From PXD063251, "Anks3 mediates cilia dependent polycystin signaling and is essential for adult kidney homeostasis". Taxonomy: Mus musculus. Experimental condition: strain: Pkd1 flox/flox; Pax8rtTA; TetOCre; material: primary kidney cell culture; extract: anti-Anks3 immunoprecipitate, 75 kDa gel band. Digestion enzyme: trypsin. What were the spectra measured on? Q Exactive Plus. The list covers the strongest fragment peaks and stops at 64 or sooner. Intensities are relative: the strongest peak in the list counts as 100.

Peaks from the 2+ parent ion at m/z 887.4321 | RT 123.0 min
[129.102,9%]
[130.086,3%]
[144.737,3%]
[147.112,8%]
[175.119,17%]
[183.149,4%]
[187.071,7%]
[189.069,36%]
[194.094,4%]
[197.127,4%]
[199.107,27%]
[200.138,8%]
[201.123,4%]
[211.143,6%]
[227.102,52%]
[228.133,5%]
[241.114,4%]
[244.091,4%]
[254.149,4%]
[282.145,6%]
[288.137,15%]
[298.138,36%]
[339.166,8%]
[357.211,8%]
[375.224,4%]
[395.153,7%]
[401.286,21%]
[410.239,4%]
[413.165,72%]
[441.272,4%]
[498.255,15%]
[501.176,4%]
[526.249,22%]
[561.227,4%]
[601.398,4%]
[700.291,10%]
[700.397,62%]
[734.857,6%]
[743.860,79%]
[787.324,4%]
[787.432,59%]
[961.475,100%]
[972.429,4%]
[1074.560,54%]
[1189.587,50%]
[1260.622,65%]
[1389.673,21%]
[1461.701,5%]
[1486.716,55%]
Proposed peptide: MGVPEADLC[Propionamide]SPSDLLR
Confidence: high, 90%
Modifications: propionamide on C9 | Protein match: Leucine-rich repeat and calponin homology domain-containing protein 4 (Lrch4, Q921G6) | Location: 611-626 | Stretches of unproven order: M1-G2, P11-D13
Fragment assignments:
- 175.119: y1
- 187.071: internal AD
- 189.069: b2
- 197.127: internal VP
- 199.107: internal PE-CO
- 227.102: internal PE
- 254.149: internal GVP
- 288.137: b3
- 298.138: internal PEA
- 401.286: y3
- 413.165: internal PEAD
- 526.249: internal PEADL
- 700.291: b7
- 700.397: y6
- 734.857: y13-H2O²⁺
- 743.860: y13²⁺
- 787.432: y7
- 961.475: y8
- 1074.560: y9
- 1189.587: y10
- 1260.622: y11
- 1389.673: y12
- 1486.716: y13